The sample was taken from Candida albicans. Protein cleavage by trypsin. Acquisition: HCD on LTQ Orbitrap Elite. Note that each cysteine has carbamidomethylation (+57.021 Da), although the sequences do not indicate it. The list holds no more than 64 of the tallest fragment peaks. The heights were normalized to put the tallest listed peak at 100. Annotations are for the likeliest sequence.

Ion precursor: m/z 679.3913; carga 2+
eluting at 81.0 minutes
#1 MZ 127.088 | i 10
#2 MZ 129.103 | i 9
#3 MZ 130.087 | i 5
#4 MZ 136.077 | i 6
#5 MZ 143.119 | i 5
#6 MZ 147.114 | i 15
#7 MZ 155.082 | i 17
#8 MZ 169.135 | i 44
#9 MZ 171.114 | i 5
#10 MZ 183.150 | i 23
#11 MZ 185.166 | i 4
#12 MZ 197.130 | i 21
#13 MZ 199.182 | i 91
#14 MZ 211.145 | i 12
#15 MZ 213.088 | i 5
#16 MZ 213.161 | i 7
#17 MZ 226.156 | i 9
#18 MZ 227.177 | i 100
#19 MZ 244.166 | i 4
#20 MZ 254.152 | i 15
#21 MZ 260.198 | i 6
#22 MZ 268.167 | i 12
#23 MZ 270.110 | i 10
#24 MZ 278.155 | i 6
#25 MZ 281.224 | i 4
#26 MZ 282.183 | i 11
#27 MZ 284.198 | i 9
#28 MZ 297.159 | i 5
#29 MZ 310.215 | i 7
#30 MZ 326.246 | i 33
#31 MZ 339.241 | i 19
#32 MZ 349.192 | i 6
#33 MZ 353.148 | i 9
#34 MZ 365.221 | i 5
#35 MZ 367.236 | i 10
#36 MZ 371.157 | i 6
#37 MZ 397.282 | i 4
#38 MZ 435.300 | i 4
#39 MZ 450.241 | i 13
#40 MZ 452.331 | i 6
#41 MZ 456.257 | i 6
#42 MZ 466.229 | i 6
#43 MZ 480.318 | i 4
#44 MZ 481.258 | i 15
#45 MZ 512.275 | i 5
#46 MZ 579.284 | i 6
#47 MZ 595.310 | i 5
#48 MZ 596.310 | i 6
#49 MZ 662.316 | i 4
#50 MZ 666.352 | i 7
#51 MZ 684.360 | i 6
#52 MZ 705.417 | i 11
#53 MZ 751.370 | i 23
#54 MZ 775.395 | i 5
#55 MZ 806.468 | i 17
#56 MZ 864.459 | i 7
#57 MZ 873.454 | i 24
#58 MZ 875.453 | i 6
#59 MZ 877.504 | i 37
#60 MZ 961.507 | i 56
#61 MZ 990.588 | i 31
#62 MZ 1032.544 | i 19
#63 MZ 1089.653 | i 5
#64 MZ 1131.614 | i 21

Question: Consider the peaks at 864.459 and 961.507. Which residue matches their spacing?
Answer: Peak-to-peak difference 97.048; matches proline (P), residue mass 97.053.

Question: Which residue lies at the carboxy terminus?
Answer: K, that is, lysine.

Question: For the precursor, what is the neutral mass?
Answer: A neutral mass of 1356.768 Da follows from (m/z − 1.00728) × 2.

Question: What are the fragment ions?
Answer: y1-H2O (129.103), y1-NH3 (130.087), y1 (147.114), int. PI-CO (183.150), int. IV-CO (185.166), a2 (199.182), int. PI (211.145), int. IV (213.161), b2 (227.177), y2 (278.155), int. API (282.183), int. IVA (284.198), b3 (326.246), y3 (349.192), b4 (397.282), y4 (450.241), y9++ (481.258), int. PIATE (512.275), y5 (579.284), y6-H2O (662.316), y7 (751.370), y8 (864.459), y9 (961.507), y10 (1032.544), y11 (1131.614)

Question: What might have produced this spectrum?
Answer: IIVAPIATETAMK
Reliability: very likely
Other possibilities: nothing close
Probably mixed in: LGPVLATGSTTVLK, 2+, precursor 678.91. Ions: b2 (171.114), y2 (260.198), b3 (268.167), b4 (367.236), b5 (480.318), y7 (705.417), y8 (806.468), y9 (877.504), y10 (990.588), y11 (1089.653)